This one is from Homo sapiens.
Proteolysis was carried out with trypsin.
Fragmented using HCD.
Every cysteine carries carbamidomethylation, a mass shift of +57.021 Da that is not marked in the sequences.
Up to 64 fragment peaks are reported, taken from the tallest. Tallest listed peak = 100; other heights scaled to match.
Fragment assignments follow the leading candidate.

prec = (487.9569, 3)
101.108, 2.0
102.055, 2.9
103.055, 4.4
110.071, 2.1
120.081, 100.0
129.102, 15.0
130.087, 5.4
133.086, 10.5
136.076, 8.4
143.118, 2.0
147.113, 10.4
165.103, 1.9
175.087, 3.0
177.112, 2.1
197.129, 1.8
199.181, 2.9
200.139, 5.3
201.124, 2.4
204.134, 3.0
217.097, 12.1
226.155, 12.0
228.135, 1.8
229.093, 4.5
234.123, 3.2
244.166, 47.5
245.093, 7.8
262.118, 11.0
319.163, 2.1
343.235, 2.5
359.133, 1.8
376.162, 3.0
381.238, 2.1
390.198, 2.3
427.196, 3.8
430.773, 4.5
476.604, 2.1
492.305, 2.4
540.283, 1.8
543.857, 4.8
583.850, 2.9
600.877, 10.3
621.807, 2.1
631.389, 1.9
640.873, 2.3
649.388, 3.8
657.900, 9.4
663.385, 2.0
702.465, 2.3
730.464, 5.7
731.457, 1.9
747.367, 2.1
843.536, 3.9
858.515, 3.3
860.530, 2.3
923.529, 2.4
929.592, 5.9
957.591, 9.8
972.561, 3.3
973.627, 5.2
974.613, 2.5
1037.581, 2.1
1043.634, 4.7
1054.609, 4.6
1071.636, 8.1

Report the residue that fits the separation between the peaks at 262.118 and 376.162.
The observed gap, 114.044, agrees with the residue mass of asparagine (N), 114.043.

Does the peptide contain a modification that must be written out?
No, nothing to report.

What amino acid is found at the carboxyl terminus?
Lysine (K).

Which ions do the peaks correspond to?
147.113 → y1+
244.166 → y2+
343.235 → y3+
381.238 → y6++
860.530 → y7+
430.773 → y7++
973.627 → y8+
543.857 → y9++
600.877 → y10++
657.900 → y11++
262.118 → b2+
376.162 → b3+
129.102 → y1-H2O+
130.087 → y1-NH3+
226.155 → y2-H2O+
649.388 → y11-NH3++
245.093 → b2-NH3+
359.133 → b3-NH3+
234.123 → a2+
197.129 → internal VP
200.139 → internal NI-CO
228.135 → internal NI
229.093 → internal NN
101.108 → K immonium
120.081 → F immonium
136.076 → Y immonium

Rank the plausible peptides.
FNNILVRVYVPK (confident)